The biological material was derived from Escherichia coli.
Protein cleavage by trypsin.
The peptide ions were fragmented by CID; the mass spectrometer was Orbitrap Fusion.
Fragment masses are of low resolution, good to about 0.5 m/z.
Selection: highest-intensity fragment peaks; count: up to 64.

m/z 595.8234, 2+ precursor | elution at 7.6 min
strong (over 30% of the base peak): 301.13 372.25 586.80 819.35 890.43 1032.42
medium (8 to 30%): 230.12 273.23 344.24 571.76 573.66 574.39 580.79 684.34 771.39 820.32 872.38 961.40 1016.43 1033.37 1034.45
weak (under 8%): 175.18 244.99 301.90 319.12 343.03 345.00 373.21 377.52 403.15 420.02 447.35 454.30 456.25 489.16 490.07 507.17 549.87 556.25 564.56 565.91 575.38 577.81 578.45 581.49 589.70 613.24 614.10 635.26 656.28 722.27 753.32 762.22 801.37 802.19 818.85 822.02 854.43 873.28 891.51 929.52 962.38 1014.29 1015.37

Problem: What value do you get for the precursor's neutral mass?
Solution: Computed: 1189.632 Da. Method: (m/z − 1.00728) × 2.

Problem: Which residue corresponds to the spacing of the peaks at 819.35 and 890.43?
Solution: A gap of 71.08 fits alanine (A), residue mass 71.04.

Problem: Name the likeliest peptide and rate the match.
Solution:
1) (tmt)-AAPSGASTGSR - confident

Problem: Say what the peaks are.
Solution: 819.35 y9, 890.43 y10, 586.80 precursor-H2O 2+, 372.25 b2, 301.13 b1, 684.34 b6, 344.24 a2, 872.38 b8, 1016.43 b10, 771.39 b7, 820.32 y9 13C, 273.23 a1, 929.52 b9, 613.24 b5, 854.43 b8-H2O, 556.25 b4, 801.37 y9-H2O, 722.27 y8, 635.26 y7, 403.15 y4-NH3, 753.32 b7-H2O, 891.51 y10 13C, 373.21 b2 13C, 319.12 y3, 507.17 y5, 614.10 b5 13C, 489.16 y5-H2O, 802.19 y9-H2O 13C

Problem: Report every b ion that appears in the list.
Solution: b1, b2, b4, b5, b6, b7, b8, b9 and b10.

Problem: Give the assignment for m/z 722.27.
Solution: m/z 722.27 is assigned as y8, that is, the last 8 residues (SGASTGSR), charge 1+.

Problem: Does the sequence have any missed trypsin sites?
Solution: Missed cleavages: none.

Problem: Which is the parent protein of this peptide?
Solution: Enolase (eno, P0A6Q1), residues 36 to 46.